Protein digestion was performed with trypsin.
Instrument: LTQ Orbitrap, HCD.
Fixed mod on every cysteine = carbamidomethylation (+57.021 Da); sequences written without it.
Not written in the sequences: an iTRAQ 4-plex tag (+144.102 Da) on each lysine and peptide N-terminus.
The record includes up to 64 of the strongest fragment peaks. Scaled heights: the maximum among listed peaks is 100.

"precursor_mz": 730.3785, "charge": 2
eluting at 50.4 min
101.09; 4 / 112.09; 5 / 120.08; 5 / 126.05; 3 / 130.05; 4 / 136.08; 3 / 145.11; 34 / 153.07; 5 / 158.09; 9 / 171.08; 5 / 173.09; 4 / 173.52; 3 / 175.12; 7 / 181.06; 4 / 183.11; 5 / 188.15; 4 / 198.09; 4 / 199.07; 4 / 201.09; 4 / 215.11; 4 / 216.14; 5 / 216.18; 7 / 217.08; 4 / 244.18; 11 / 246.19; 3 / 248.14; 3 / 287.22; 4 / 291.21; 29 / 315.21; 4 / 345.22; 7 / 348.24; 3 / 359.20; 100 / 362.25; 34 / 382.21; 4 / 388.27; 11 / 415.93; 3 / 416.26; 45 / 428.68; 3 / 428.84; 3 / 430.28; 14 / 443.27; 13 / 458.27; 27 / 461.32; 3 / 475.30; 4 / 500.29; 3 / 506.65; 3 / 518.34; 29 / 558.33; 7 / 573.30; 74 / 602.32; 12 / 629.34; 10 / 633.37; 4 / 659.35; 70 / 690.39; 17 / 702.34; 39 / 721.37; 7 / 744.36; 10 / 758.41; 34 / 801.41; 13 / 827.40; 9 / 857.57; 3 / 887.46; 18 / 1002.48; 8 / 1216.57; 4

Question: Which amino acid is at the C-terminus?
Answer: Arginine [R].

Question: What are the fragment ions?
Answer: 175.12 [y1], 345.22 [y3], 416.26 [y4], 602.32 [y6], 659.35 [y7], 758.41 [y8], 887.46 [y9], 1002.48 [y10], 1216.57 [y12], 244.18 [b1], 359.20 [b2], 458.27 [b3], 573.30 [b4], 702.34 [b5], 801.41 [b6], 158.09 [y1-17], 215.11 [y2-17], 216.18 [a1], 430.28 [a3], 721.37 [precursor-18(2+)], 173.09 [EA-28 internal], 201.09 [EA internal], 112.09 [imm(R-17)], 145.11 [cleaved tag]

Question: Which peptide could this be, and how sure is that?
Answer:
1) VN[Deamidated]VDEVGGEALGR | 0.99